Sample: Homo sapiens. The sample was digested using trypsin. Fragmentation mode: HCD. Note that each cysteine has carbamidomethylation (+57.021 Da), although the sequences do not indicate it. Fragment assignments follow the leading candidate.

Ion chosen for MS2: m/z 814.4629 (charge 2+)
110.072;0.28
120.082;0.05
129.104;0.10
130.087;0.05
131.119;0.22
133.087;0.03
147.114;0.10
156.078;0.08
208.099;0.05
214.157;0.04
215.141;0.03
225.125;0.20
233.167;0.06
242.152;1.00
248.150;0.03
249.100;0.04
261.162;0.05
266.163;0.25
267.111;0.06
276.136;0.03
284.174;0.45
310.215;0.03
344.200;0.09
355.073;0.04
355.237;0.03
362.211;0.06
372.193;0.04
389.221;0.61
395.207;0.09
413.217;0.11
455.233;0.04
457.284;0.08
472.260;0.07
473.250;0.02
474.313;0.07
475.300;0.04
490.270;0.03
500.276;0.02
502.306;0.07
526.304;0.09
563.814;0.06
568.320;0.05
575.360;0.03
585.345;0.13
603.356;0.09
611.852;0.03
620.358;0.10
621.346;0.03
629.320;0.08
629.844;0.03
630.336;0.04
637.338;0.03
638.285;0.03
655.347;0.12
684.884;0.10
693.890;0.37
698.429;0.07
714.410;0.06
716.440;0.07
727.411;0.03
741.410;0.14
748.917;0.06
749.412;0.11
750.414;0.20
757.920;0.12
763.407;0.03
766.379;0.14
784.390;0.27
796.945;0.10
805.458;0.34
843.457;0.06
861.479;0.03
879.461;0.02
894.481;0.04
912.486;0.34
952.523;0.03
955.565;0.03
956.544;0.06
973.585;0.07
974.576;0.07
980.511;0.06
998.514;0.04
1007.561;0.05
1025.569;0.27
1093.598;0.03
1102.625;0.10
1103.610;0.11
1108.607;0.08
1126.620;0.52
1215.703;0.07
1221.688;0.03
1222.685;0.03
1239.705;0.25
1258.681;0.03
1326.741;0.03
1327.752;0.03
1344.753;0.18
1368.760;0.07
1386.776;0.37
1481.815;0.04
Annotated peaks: 110.072 immonium H; 120.082 immonium F; 129.104 y1-H2O; 130.087 y1-NH3; 147.114 y1; 214.157 a2; 215.141 internal-LT; 225.125 b2-NH3; 233.167 internal-FL-CO; 242.152 b2; 249.100 internal-EH-H2O; 261.162 internal-FL; 266.163 y2-H2O; 267.111 internal-EH; 276.136 internal-QF; 284.174 y2; 344.200 internal-FLT-H2O; 362.211 internal-FLT; 372.193 b3-NH3; 389.221 b3; 395.207 y3-H2O; 413.217 y3; 474.313 a4; 490.270 internal-QFLT; 500.276 internal-LKEE; 502.306 b4; 526.304 y4; 563.814 y9++; 575.360 a5; 585.345 b5-H2O; 603.356 b5; 620.358 y10++; 637.338 y5-H2O; 655.347 y5; 684.884 y11-H2O++; 693.890 y11++; 698.429 b6-H2O; 716.440 b6; 741.410 b12++; 748.917 y12-H2O++; 749.412 y12-NH3++; 757.920 y12++; 766.379 y6-H2O; 784.390 y6; 805.458 prec-H2O++; 894.481 y7-H2O; 912.486 y7; 955.565 b8-H2O; 956.544 b8-NH3; 973.585 b8; 1007.561 y8-H2O; 1025.569 y8; 1102.625 b9; 1108.607 y9-H2O; 1126.620 y9; 1215.703 b10; 1221.688 y10-H2O; 1222.685 y10-NH3; 1239.705 y10; 1326.741 b11-H2O; 1327.752 b11-H2O M+1; 1344.753 b11; 1368.760 y11-H2O; 1386.776 y11; 1481.815 b12
Peptide call: LQFLTLKEEIEHK
Chance of being right: 99%
Modifications: none
Mass error: +8.1 ppm
Protein: Zinc finger protein 280A (ZNF280A, P59817)
Species: Homo sapiens